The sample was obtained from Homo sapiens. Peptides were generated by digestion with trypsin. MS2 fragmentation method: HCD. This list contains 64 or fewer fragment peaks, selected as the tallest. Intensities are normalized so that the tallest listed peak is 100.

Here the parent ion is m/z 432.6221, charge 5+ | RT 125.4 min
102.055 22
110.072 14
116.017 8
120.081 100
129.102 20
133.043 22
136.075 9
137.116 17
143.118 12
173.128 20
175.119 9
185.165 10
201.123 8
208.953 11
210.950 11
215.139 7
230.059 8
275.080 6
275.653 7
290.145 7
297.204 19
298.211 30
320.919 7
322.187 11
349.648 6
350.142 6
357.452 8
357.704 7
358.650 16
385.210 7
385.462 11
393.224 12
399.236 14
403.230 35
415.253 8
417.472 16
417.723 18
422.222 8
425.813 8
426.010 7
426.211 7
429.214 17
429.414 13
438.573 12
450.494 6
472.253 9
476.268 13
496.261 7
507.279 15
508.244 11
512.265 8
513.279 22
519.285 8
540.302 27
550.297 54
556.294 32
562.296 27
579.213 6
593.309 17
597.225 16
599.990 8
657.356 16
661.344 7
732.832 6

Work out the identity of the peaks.
y1 +R at 175.12; y2 +F at 322.19; y3 +A at 393.22; y10++ at 593.31; y11++ +K at 657.36; y11+++ at 438.57; y12+++ +I at 476.27; y13+++ +E at 519.29; y14+++ +E at 562.30; y15+++ +L at 599.99; b2 +C(cam)N at 275.08; a1 at 133.04; prec-NH3^5 at 429.21; internal LRE at 399.24; imm(E) at 102.06; imm(H) at 110.07; imm(F) at 120.08; prec-NH3^5 13C at 429.41

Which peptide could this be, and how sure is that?
C(cam)NSLEEIKALREAHDAFR (secure, 99%)

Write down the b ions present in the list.
b2.

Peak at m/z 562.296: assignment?
You are looking at y14+++ at m/z 562.296, which corresponds to the last 14 residues (EEIKALREAHDAFR), charge 3+.

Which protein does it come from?
Spectrin alpha chain, non-erythrocytic 1 (SPTAN1, Q13813), residues 2120 to 2137.

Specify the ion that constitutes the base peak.
The signal at m/z 120.081 is annotated imm(F): the immonium ion of phenylalanine.